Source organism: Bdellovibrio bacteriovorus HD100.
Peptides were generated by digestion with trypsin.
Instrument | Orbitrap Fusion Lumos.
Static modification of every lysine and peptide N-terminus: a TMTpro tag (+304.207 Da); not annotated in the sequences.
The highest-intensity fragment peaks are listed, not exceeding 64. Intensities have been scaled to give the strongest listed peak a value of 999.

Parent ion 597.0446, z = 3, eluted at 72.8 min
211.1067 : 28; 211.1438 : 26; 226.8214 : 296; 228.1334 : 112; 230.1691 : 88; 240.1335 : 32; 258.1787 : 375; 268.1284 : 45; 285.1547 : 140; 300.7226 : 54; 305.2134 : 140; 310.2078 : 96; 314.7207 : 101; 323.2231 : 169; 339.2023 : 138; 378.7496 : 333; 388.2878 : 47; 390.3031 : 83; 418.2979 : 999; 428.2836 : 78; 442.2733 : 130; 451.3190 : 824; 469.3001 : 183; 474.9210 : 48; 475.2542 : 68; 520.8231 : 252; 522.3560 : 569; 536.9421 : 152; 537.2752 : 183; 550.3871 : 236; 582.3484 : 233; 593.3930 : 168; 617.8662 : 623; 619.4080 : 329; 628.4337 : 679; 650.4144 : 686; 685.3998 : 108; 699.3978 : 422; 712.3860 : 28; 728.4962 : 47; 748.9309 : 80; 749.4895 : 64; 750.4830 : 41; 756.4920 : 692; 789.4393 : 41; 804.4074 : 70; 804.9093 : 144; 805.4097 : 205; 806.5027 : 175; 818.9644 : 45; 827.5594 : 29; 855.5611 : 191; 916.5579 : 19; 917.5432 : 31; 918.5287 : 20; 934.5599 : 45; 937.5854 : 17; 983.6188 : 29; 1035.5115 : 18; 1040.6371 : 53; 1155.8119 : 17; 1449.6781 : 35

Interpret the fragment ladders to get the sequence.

The precursor m/z of 597.0446 at charge 3+ translates to a neutral mass of 1788.112 Da.

y series | from C-terminus | start H2O + H+ (19.018):
y1 451.3190: +432.3012 = K(+304.21)
y2 522.3560: +71.0370 = A
y3 593.3930: +71.0370 = A
y4 650.4144: +57.0214 = G
y5 749.4895: +99.0751 = V
y6 806.5027: +57.0132 = G
y7 934.5599: +128.0572 = Q
From the final y ion to the whole peptide (MH+): 854.56 = a stretch that the mass alone does not identify

Beginning at a proton (1.007), read the b ions from the N-terminus:
b1 418.2979: +417.2906 = L/I with the terminal +304.21
b3 628.4337: +210.1358 = a mass that would fit L/I + P
b4 756.4920: +128.0583 = Q
b5 855.5611: +99.0691 = V
b6 983.6188: +128.0577 = Q
b7 1040.6371: +57.0183 = G

The steps fix L<gap 210.1358>QVQGVGAAK, where a mass stands for residues that they leave open. Mass does not tell L from I, so L stands for either.

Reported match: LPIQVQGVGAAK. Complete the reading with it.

The gap of 210.1358 is PI, calculated 210.137.
Calculated mass 1788.112 Da; observed 1788.112 Da.

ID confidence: very strong, 99%
Annotated peaks:
mz,ion
211.1438,int PI
228.1334,int QV
285.1547,int VQG
305.2134,cleaved tag
339.2023,int PIQ
390.3031,a(1)
418.2979,b(1)
451.3190,y(1)
522.3560,y(2)
593.3930,y(3)
628.4337,b(3)
650.4144,y(4)
728.4962,a(4)
749.4895,y(5)
756.4920,b(4)
806.5027,y(6)
855.5611,b(5)
917.5432,y(7)-NH3
934.5599,y(7)
983.6188,b(6)
1040.6371,b(7)